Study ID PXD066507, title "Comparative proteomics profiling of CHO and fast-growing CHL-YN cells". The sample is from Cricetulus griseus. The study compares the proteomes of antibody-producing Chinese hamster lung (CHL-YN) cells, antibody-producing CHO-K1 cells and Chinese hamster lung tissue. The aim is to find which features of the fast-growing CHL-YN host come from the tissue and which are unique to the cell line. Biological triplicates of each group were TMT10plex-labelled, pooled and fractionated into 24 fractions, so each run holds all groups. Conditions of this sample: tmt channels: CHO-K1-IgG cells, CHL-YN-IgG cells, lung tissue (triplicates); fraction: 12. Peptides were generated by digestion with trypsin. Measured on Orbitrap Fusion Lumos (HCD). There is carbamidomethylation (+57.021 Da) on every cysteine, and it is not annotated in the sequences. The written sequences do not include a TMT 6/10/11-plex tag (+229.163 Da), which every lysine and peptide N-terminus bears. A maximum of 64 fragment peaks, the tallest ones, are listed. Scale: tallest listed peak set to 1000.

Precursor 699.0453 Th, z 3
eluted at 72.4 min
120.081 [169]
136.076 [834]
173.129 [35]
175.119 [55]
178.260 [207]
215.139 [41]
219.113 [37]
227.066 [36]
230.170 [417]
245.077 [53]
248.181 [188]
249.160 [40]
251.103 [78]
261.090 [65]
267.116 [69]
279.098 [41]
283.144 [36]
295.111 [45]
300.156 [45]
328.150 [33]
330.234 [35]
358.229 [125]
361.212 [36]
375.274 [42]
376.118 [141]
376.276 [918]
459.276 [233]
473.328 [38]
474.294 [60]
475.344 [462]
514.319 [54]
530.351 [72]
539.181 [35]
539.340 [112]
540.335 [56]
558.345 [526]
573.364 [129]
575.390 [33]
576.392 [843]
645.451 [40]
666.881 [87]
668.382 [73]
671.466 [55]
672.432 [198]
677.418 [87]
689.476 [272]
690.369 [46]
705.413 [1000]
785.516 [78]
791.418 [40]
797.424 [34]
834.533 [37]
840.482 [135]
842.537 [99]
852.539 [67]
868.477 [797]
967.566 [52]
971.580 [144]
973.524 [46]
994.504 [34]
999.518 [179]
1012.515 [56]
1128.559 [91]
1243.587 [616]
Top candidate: QTVFYMEDYLTVK - confident, 99%
Modified residues: only the fixed ones
Chemical formula: C92[13C]8H153N17[15N]2O27S
Precursor error: +1.3 ppm
Explained intensity: 80%
Taxon: Cricetulus griseus
Measured neutral mass: 2094.114 Da
Marked peaks: 705.413 [b4]; 376.276 [y1]; 576.392 [y3]; 136.076 [immonium Y]; 868.477 [b5]; 1243.587 [b8]; 558.345 [b3]; 475.344 [y2]; 230.170 [intact tag]; 689.476 [y4]; 459.276 [b2]; 999.518 [b6]; 120.081 [immonium F]; 376.118 [internal-MED]; 840.482 [a5]; 358.229 [b1]; 1128.559 [b7]; 677.418 [a4]; 251.103 [internal-DY-CO]; 530.351 [a3]; 267.116 [internal-YM-CO]; 852.539 [y5]; 261.090 [internal-ME]; 540.335 [b3-H2O]; 671.466 [y4-H2O]; 245.077 [internal-ED]; 967.566 [y6]; 295.111 [internal-YM]; 215.139 [internal-LT]; 279.098 [internal-DY]; 834.533 [y5-H2O]; 227.066 [internal-ED-H2O]; 539.181 [internal-YMED]; 330.234 [a1]
Probable co-eluting peptide: MIVVLGEIGGTEEYK (3+, m/z 699.40): 474.294 [b2]; 539.340 [y2]; 573.364 [b3]; 668.382 [y3]; 672.432 [b4]; 785.516 [b5]; 797.424 [y4]; 842.537 [b6]; 971.580 [b7]; 1012.515 [y7]